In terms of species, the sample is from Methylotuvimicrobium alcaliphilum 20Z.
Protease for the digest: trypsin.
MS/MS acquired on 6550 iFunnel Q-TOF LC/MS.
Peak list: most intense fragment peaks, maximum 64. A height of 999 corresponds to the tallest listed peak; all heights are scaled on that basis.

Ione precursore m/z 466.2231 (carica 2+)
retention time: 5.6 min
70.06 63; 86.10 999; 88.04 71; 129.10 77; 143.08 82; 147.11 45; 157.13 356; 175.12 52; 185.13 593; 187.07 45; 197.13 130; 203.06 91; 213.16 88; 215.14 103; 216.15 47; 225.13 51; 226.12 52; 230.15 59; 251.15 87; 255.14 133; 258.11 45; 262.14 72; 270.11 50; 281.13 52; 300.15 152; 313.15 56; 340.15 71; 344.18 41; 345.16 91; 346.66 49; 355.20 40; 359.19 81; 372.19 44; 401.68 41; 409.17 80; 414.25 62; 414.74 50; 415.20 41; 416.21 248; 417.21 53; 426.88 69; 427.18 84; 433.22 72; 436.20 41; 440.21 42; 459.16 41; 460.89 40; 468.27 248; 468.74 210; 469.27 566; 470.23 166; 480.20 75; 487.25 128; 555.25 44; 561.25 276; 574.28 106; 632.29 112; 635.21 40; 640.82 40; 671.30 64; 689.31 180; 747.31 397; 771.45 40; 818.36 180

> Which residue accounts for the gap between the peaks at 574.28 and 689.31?
The spacing comes out at 115.03. That corresponds to aspartate (D), residue mass 115.03.

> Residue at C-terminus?
Residue: lysine (K).

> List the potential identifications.
EIDSAGPDK - probable

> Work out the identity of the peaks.
y_1 +K: 147.11
y_2 +D: 262.14
y_3 +P: 359.19
y_4 +G: 416.21
y_5 +A: 487.25
y_6 +S: 574.28
y_7 +D: 689.31
y_7^2: 345.16
y_1-18: 129.10
y_5-17: 470.23
y_7-18: 671.30
b_2-18: 225.13
b_3-18: 340.15
b_4-18: 427.18
b_6-18: 555.25
a_2: 215.14
int(SAGP): 313.15
imm P: 70.06
imm L/I: 86.10
imm D: 88.04

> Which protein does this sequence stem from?
Nitrate ABC transporter, ATPase subunits C and D (MEALZ_2284, G4SU59), residues 397 to 405.

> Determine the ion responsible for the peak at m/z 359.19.
m/z 359.19, ion y_3, the last 3 residues (PDK), charge 1+.

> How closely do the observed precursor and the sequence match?
The calculated m/z equals 466.2220; accordingly, the error equals +2.4 ppm.